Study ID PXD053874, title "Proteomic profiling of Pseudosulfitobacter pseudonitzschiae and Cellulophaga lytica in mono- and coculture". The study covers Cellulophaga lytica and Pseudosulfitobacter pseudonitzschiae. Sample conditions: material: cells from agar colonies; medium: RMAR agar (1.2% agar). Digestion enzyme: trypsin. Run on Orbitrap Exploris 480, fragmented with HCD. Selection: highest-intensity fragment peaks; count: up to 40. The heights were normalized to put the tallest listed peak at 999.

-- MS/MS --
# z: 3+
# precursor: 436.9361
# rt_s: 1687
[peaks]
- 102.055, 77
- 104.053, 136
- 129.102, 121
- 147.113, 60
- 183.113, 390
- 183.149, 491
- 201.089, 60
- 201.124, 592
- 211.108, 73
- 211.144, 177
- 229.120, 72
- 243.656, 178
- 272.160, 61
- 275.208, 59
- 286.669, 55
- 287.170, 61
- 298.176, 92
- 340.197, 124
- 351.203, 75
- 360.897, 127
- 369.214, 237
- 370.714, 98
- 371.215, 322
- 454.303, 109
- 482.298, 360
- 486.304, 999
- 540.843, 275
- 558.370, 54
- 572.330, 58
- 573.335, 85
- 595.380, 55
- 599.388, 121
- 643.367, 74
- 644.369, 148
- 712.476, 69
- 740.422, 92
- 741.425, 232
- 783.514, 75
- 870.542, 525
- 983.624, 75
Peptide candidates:
- EVPISALIPNKK	0.99
PTMs: none | Molecular formula: C60H105N15O17 | Mass error: +4.0 ppm | Explained intensity: 73% | Cleavages seen: 9 of 11 | Protein: Saccharopine dehydrogenase [NAD(+), L-lysine-forming] (Celly_2261, F0RFV6) | Location: 73-84 | Species: Cellulophaga lytica | Residues whose order the peaks leave open: E1-V2, P9-N10
Marked peaks: y1 147.113, y2 275.208, y4 486.304, y4²⁺ 243.656, y5 599.388, y6 712.476, y7 783.514, y8 870.542, y9 983.624, y10²⁺ 540.843, y10³⁺ 360.897, b2 229.120, y1-H2O 129.102, b2-H2O 211.108, b11-NH3²⁺ 573.335, a1 102.055, a2 201.124, a3 298.176, internal PI-CO 183.149, internal PI 211.144, internal ISA 272.160, internal PNK 340.197, internal PISA 369.214, internal PISAL 482.298, internal PISALI 595.380